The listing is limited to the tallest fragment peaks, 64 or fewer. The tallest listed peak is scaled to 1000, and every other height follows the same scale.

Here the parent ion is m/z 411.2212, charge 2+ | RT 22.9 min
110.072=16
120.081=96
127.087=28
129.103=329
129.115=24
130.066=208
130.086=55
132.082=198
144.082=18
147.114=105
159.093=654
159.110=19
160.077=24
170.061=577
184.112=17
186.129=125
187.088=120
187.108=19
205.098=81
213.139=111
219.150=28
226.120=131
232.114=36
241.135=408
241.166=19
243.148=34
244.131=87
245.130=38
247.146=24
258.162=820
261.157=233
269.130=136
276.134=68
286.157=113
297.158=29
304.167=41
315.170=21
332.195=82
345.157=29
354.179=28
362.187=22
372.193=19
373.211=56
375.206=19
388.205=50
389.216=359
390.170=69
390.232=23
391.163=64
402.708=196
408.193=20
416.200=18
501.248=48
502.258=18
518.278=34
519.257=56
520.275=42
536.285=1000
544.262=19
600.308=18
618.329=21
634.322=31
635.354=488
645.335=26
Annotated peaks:
147.11 y1
261.16 y2
332.20 y3
389.22 y4
536.29 y5
635.35 y6
286.16 b2
129.10 y1-18
130.09 y1-17
243.15 y2-18
244.13 y2-17
315.17 y3-17
372.19 y4-17
519.26 y5-17
618.33 y6-17
258.16 a2
402.71 parent-17(2+)
205.10 int(FG)
219.15 int(VF-28)
247.15 int(VF)
276.13 int(FGA)
304.17 int(VFG)
375.21 int(VFGA)
120.08 F immonium
159.09 W immonium
First choice: WVFGANK (99%)
Modified residues: none
Chemical formula: C40H56N10O9
Calculated mass: 820.4232 Da
Precursor error: +5.7 ppm
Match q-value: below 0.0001
Source protein: Uncharacterized protein (C3Y92_08900, A0A4P6HKZ7)
Order taken from the database: none

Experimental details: The sample: material: cells; genotype: wild type; treatment: electron donor: ethanol; dose: 20 mM; medium: sulfate basal medium with cobalt and vitamin B12; time: mid-exponential phase. Digest: trypsin. Peptides were fragmented with HCD and the spectra were recorded on Orbitrap Exploris 480.